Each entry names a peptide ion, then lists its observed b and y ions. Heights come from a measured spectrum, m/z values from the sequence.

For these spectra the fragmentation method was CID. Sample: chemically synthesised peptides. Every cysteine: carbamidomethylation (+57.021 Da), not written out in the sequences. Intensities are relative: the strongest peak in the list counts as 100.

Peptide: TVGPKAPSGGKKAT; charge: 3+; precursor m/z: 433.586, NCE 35
(201.123, 11%) b2
(258.145, 2%) b3
(281.171, 3%) y6++
(319.198, 2%) y3
(355.198, 2%) b4
(373.214, 2%) y8++
(398.222, 2%) b9++
(408.732, 2%) y9++
(472.780, 3%) y10++
(490.780, 3%) b11++
(504.314, 2%) y5
(521.306, 8%) y11++
(549.817, 100%) y12++
(554.330, 4%) b6
(561.336, 4%) y6
(590.346, 7%) b13++
(599.351, 16%) y13++
(648.367, 2%) y7
(745.420, 6%) y8
(816.457, 2%) y9

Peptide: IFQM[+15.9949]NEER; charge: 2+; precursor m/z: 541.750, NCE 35
(175.119, 5%) y1
(261.160, 24%) b2
(304.162, 24%) y2
(389.218, 11%) b3
(411.674, 78%) y6++
(433.204, 7%) y3
(485.208, 70%) y7++
(536.254, 1%) b4
(547.247, 7%) y4
(650.297, 3%) b5
(694.282, 43%) y5
(779.339, 8%) b6
(822.341, 100%) y6
(908.382, 4%) b7
(969.409, 9%) y7

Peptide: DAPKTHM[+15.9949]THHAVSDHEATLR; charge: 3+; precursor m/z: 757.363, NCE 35
(363.698, 6%) y6++
(460.288, 16%) y4
(464.728, 3%) y8++
(513.267, 6%) b5
(514.262, 6%) y9++
(549.781, 9%) y10++
(586.767, 16%) b10++
(589.330, 9%) y5
(618.310, 31%) y11++
(622.285, 22%) b11++
(650.326, 6%) b6
(671.820, 22%) b12++
(686.839, 9%) y12++
(715.336, 12%) b13++
(726.389, 66%) y6
(737.363, 100%) y13++
(772.849, 25%) b14++
(810.881, 16%) y14++
(841.416, 16%) y7
(879.410, 53%) y15++
(898.409, 34%) b8
(905.900, 12%) b16++
(928.448, 50%) y8
(929.934, 50%) y16++
(993.982, 9%) y17++
(1027.517, 44%) y9
(1035.468, 12%) b9
(1042.508, 16%) y18++
(1048.484, 3%) b19++
(1098.554, 37%) y10
(1235.613, 9%) y11

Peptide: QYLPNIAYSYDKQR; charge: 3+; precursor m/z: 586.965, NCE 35
(216.140, 3%) y3++
(292.129, 1%) b2
(405.213, 1%) b3
(480.233, 2%) y7++
(515.751, 13%) y8++
(572.293, 3%) y9++
(629.315, 3%) y10++
(677.841, 100%) y11++
(734.383, 15%) y12++
(815.915, 1%) y13++

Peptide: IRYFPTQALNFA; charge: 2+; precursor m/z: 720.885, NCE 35
(237.123, 7%) y2
(270.192, 2%) b2
(351.166, 7%) y3
(433.256, 2%) b3
(464.250, 5%) y4
(489.264, 9%) b8++
(535.287, 5%) y5
(545.806, 6%) b9++
(580.324, 34%) b4
(602.827, 33%) b10++
(663.346, 14%) y6
(664.343, 3%) y11++
(676.362, 100%) b11++
(764.394, 2%) y7
(778.425, 7%) b6
(861.446, 28%) y8
(906.483, 15%) b7
(977.520, 16%) b8
(1008.515, 3%) y9
(1090.604, 26%) b9
(1171.578, 2%) y10
(1204.647, 21%) b10

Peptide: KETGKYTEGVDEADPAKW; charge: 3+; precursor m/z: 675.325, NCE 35
(205.097, 2%) y1
(333.192, 6%) y2
(359.193, 1%) b3
(404.229, 1%) y3
(469.235, 2%) b8++
(501.282, 46%) y4
(544.309, 3%) b5
(547.280, 8%) b10++
(604.793, 10%) b11++
(616.309, 6%) y5
(687.346, 5%) y6
(704.833, 3%) b13++
(707.372, 2%) b6
(740.833, 1%) y13++
(762.347, 100%) b14++
(808.420, 2%) b7
(810.873, 1%) b15++
(816.389, 6%) y7
(846.392, 41%) b16++
(883.915, 10%) y16++
(910.439, 41%) b17++
(931.416, 13%) y8
(937.463, 3%) b8
(948.437, 25%) y17++
(994.484, 1%) b9
(1087.505, 4%) y10
(1093.552, 3%) b10
(1208.579, 1%) b11
(1523.686, 2%) b14

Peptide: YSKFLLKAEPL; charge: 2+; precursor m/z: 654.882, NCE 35
(229.155, 57%) y2
(251.103, 1%) b2
(358.197, 4%) y3
(379.198, 6%) b3
(476.287, 2%) b8++
(526.266, 33%) b4
(529.834, 17%) y9++
(540.808, 6%) b9++
(557.329, 29%) y5
(573.350, 11%) y10++
(589.334, 17%) b10++
(639.350, 21%) b5
(670.413, 18%) y6
(752.434, 19%) b6
(783.497, 34%) y7
(880.529, 9%) b7
(930.566, 41%) y8
(951.566, 12%) b8
(1058.661, 3%) y9
(1080.609, 100%) b9

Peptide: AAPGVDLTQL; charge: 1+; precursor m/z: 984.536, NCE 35
(624.335, 5%) b7
(725.383, 9%) b8
(842.462, 100%) y8
(853.441, 18%) b9

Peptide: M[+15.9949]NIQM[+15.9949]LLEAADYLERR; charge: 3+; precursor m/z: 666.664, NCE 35
(262.086, 7%) b2
(331.220, 2%) y2
(368.709, 13%) y5++
(375.170, 14%) b3
(497.259, 4%) y8++
(503.228, 3%) b4
(561.781, 5%) y9++
(618.323, 10%) y10++
(650.264, 1%) b5
(674.865, 8%) y11++
(736.410, 4%) y5
(748.382, 36%) y12++
(763.348, 3%) b6
(812.412, 100%) y13++
(851.437, 3%) y6
(868.954, 50%) y14++
(925.975, 13%) y15++
(1262.576, 1%) b11

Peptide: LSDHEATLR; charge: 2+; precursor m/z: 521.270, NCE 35
(175.119, 7%) y1
(201.123, 4%) b2
(288.203, 5%) y2
(363.698, 100%) y6++
(389.251, 12%) y3
(421.212, 71%) y7++
(453.209, 16%) b4
(460.288, 62%) y4
(464.728, 89%) y8++
(582.252, 21%) b5
(589.330, 59%) y5
(653.289, 7%) b6
(726.389, 23%) y6
(754.337, 4%) b7
(841.416, 16%) y7
(867.421, 5%) b8
(928.448, 5%) y8

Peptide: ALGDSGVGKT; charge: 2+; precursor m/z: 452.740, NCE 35
(185.128, 28%) b2
(242.150, 3%) b3
(248.160, 2%) y2
(305.182, 11%) y3
(357.177, 12%) b4
(360.680, 2%) y8++
(393.211, 14%) b9++
(404.250, 3%) y4
(417.222, 10%) y9++
(444.209, 23%) b5
(461.272, 4%) y5
(501.230, 1%) b6
(548.304, 16%) y6
(600.299, 12%) b7
(657.320, 3%) b8
(663.331, 5%) y7
(720.352, 100%) y8
(785.415, 18%) b9

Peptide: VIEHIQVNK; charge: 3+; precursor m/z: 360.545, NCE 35
(147.113, 3%) y1
(213.160, 14%) b2
(261.156, 3%) y2
(301.187, 4%) y5++
(342.202, 3%) b3
(369.716, 5%) y6++
(434.238, 100%) y7++
(479.261, 2%) b4
(488.283, 4%) y4
(490.780, 1%) y8++
(601.367, 3%) y5